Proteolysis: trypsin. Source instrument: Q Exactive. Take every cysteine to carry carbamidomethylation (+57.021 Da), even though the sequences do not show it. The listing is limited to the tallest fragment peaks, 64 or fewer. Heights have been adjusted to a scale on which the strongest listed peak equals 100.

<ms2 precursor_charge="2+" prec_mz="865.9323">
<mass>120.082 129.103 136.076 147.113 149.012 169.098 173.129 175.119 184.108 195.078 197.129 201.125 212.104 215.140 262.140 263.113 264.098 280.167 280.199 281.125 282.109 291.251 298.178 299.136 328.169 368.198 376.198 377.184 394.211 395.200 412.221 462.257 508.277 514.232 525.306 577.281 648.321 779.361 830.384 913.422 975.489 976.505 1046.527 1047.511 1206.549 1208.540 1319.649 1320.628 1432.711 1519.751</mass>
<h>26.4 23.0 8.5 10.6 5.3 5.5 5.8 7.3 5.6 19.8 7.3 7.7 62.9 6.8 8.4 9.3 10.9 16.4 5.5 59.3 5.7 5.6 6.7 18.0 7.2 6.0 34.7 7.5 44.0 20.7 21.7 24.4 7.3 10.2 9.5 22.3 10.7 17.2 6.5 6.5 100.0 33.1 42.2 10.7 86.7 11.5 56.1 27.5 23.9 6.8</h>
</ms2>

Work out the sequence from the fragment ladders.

Precursor: m/z 865.9323; charge: 2+; neutral mass: 1729.850 Da.

From the C-terminus, the y series, with water plus one proton (19.018) as its origin:
y1 147.113: +128.095 = K
y2 262.140: +115.027 = D
y4 462.257: +200.117 = tentatively L/I + S, or T + V, order unknown
y5 577.281: +115.024 = D
y6 648.321: +71.040 = A
y7 779.361: +131.040 = M
y9 975.489: +196.128 = tentatively P + V, order unknown
y10 1046.527: +71.038 = A
y11 1206.549: +160.022 = C(+57.02)
y12 1319.649: +113.100 = L/I
y14 1519.751: +200.102 = tentatively L/I + S, or T + V, order unknown
Interval from the last y ion to the full peptide (MH+): 211.11 = tentatively N + P, order unknown

b series (read from the N-terminus; start 1.007, a proton):
b2 212.104: +211.097 = tentatively N + P, order unknown
b3 299.136: +87.032 = S
b4 412.221: +113.085 = L/I
b5 525.306: +113.085 = L/I

Putting the steps together: [gap 211.097]SLLCA[gap 196.128]MAD[gap 200.117]DK. This is not a full sequence. Any L could be I.

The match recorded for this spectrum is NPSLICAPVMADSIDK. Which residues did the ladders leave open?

211.097 Da is NP, whose residues add up to 211.096.
196.128 Da is PV, whose residues add up to 196.121.
200.117 Da is SI, whose residues add up to 200.116.
The peptide's calculated mass is 1729.838 Da.

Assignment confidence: high
Interpreted peaks: 129.103 -> y1-H2O; 147.113 -> y1; 169.098 -> AP internal; 173.129 -> SL-CO internal; 184.108 -> a2; 195.078 -> b2-NH3; 197.129 -> PV internal; 201.125 -> SL internal; 212.104 -> b2; 262.140 -> y2; 280.167 -> PSL-H2O internal; 281.125 -> b3-H2O; 282.109 -> b3-NH3; 298.178 -> PSL internal; 299.136 -> b3; 328.169 -> PVM internal; 394.211 -> b4-H2O; 395.200 -> b4-NH3; 412.221 -> b4; 462.257 -> y4; 508.277 -> b5-NH3; 514.232 -> PVMAD internal; 525.306 -> b5; 577.281 -> y5; 648.321 -> y6; 779.361 -> y7; 975.489 -> y9; 1046.527 -> y10; 1206.549 -> y11; 1319.649 -> y12; 1432.711 -> y13; 1519.751 -> y14